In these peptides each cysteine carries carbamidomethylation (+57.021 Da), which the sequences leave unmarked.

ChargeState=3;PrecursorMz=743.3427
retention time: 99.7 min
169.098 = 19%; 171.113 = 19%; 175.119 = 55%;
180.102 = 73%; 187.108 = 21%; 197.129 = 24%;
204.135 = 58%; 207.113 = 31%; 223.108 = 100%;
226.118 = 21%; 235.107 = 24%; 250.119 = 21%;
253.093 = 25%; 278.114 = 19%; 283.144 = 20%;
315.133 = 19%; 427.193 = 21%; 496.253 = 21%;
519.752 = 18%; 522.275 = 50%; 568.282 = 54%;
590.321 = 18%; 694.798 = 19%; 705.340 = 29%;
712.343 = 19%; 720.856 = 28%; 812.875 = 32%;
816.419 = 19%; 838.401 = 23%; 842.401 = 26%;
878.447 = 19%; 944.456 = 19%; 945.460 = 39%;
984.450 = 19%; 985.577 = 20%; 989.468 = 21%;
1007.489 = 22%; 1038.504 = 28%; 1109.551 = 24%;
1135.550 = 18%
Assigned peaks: 204.14 [y2 +GK], 590.32 [y6], 705.34 [y7 +D], 842.40 [y8 +H], 989.47 [y9 +F], 812.88 [y14(2+)], 984.45 [y17(2+) +DEV], 187.11 [y2-17], 197.13 [b2-64]
Potential peptides:
1. LM[Oxidation]DEVHDVFHFHDTLGDGK	90%
Mods: oxidation on M2; Chemical formula: C98H142N26O32S; Backbone bonds with an ion: 7 of 18; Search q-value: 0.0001

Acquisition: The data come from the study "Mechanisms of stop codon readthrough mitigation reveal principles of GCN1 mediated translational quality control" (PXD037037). Organisms in this study: Caenorhabditis elegans and Homo sapiens. The protease here was trypsin. Instrument: Q Exactive HF (fragmentation by HCD).